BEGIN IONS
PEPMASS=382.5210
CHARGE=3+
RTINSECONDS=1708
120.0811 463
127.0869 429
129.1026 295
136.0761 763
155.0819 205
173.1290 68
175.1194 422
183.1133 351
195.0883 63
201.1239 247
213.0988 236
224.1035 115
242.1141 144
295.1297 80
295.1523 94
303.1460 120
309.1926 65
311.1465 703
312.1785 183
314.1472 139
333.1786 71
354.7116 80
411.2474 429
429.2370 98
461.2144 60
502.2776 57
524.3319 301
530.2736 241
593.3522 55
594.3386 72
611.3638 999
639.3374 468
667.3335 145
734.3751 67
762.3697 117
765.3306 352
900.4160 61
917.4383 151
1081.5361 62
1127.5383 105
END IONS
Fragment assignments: 213.0988 = y2 +GH | 314.1472 = y3 +T | 461.2144 = y4 +F | 917.4383 = y7 +YRH | 195.0883 = y2-H2O | 900.4160 = y7-NH3 | 530.2736 = b4-H2O | 667.3335 = b5-H2O | 201.1239 = a2 | 120.0811 = immonium F | 136.0761 = immonium Y
Leading candidate: EVYRHFTGH
Reliability: very strong, 99%
Lower-ranked matches: n/a
Modifications: none | Elemental formula: C52H72N16O14 | Theoretical neutral mass: 1144.5414 Da | Error: -0.2 ppm | Bonds covered: 4 of 8 | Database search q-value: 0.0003 | Source protein: WD repeat-containing protein 43 (WDR43, Q15061) | Order not shown by the fragments: E1-V2, Y3-H5, G8-H9

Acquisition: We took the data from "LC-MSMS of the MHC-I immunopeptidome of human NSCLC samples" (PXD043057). Sample from Homo sapiens. The sample: material: lung tumor tissue; clinical group: non-small cell lung carcinoma; extract: MHC class I immunoprecipitation (W6/32), eluted peptides. The peptides were analyzed without enzymatic digestion. The mass spectrometer used for acquisition was orbitrap.